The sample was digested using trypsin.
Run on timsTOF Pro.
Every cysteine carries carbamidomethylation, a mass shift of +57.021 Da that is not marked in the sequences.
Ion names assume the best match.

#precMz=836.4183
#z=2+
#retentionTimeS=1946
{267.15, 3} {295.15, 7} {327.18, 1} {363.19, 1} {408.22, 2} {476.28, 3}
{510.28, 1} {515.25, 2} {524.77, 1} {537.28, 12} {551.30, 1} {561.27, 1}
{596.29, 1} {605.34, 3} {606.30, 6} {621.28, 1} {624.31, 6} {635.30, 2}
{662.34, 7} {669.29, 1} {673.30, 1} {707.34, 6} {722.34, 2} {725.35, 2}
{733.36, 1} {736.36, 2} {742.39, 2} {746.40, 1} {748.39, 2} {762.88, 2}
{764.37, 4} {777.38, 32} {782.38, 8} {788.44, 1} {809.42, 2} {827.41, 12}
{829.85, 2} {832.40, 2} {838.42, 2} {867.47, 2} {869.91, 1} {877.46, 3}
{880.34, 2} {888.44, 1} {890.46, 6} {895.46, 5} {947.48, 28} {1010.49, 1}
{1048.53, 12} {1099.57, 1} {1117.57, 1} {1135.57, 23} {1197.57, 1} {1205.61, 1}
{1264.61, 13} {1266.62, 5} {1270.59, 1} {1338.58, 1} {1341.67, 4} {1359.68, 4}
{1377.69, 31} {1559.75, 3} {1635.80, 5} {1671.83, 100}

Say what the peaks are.
476.28 = y4 | 605.34 = y5 +E | 662.34 = y6 +G | 777.38 = y7 +N(+0.98) | 890.46 = y8 +L | 947.48 = y9 +G | 1048.53 = y10 +T | 524.77 = y10(2+) | 1135.57 = y11 +S | 1264.61 = y12 +E | 1377.69 = y13 +I | 762.88 = y14(2+) +F | 295.15 = b2 +FF | 537.28 = b4 +IE | 624.31 = b5 +S | 725.35 = b6 +T | 782.38 = b7 +G | 895.46 = b8 +L | 1010.49 = b9 +N(+0.98) | 1117.57 = y11-H2O | 1359.68 = y13-H2O | 606.30 = b5-H2O | 707.34 = b6-H2O | 764.37 = b7-H2O | 267.15 = a2 | 867.47 = a8 | 827.41 = parent-H2O(2+) | 1671.83 = parent

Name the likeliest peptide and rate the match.
FFIESTGLN(+0.98)GESTLR (0.99)

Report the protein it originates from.
Glutamine cyclotransferase (L914_11922, W2N3J2), residues 132 to 146 (other genes whose proteins hold it: 1).

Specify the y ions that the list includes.
y4, y5, y6, y7, y8, y9, y10, y11, y12, y13 and y14.